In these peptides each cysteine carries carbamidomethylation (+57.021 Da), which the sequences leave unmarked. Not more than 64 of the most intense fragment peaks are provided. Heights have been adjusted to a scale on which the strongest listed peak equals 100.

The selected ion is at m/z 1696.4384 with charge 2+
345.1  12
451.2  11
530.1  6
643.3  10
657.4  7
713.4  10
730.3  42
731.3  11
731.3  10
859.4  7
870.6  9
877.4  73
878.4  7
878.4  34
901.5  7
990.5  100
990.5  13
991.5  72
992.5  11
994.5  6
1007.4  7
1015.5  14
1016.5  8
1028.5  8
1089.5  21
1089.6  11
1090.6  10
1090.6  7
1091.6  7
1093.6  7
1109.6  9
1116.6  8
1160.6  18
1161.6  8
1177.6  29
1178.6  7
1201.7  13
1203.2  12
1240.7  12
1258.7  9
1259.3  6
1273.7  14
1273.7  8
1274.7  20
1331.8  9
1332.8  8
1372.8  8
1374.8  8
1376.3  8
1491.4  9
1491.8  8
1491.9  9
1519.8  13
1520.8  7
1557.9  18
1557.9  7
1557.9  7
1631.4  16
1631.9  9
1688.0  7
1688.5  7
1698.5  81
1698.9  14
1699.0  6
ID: TVELNRTSLYWGLLLIFVLAVLFSSYIFN, probable, 90%
Modified residues: none; Cleavages seen: 12 of 28; From protein: Photosystem II reaction center protein L (psbL, P12228); Protein positions: 10-38; Neutral mass: 3390.862 Da
Peak identities:
| m/z | ion |
|---|---|
| 990.5 | y8 |
| 877.4 | y7 |
| 730.3 | y6 |
| 1177.6 | b10 |
| 1089.5 | y9 |
| 1160.6 | y10 or b10-NH3 |
| 1273.7 | y11 |
| 1201.7 | b21 2+ |
| 1519.8 | y13 |
| 731.3 | y6 isotope |
| 643.3 | y5 |
| 713.4 | b6 |
| 1331.8 | b23 2+ |
| 1116.6 | b19 2+ |
| 1372.8 | y12 |
| 878.4 | y7 isotope |
| 1520.8 | y13 isotope |
| 859.4 | y7-H2O |
| 901.5 | b8 |
| 1178.6 | b10 isotope |

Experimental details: Sample source (organism): Euglena gracilis. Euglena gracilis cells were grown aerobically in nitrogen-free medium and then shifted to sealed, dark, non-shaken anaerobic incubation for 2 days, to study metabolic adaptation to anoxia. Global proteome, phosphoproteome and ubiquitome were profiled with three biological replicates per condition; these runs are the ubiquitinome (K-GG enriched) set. Conditions of this sample: strain: NIES-48; material: cells; treatment: anaerobic (sealed, dark, no shaking, 2 days); medium: nitrogen-free modified Cramer-Myers medium pH 3.5; extract: K-epsilon-GG ubiquitin remnant peptide enrichment; method: timsTOF HT, 60 min gradient, DDA. Digestion: trypsin. Fragment tolerance: 0.5 m/z.